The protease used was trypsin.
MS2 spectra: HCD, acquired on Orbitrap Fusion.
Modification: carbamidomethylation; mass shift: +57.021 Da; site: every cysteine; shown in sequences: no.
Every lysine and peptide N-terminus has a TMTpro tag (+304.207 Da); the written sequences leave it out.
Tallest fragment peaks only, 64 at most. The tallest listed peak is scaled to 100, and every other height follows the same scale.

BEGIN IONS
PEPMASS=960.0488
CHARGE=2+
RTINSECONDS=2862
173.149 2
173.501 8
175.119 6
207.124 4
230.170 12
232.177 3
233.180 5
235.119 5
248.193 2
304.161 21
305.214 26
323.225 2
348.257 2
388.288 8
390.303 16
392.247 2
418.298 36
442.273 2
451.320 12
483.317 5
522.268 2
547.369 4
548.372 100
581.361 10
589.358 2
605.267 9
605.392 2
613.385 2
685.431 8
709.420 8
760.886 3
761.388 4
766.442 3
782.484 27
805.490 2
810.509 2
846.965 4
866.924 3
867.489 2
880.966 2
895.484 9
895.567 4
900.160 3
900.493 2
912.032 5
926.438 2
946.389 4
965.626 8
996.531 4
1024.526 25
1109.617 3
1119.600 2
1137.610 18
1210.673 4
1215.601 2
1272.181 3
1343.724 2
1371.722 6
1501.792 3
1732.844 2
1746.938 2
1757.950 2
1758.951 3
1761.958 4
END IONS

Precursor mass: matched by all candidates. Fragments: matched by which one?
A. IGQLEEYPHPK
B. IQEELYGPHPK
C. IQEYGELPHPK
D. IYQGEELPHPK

IYQGEELPHPK, choice D.

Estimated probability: 99%
Peak identities: 548.372 y2 | 418.298 b1 | 782.484 y4 | 305.214 tag ion | 1024.526 b6 | 1137.610 b7 | 390.303 a1 | 451.320 y1 | 581.361 b2 | 895.484 b5 | 685.431 y3 | 709.420 b3 | 1371.722 b9 | 235.119 internal PH | 207.124 internal PH-CO | 996.531 a6 | 895.567 y5 | 1210.673 y8 | 1501.792 y10 | 766.442 b4 | 1109.617 a7 | 1343.724 a9 | 867.489 a5 | 1119.600 b7-H2O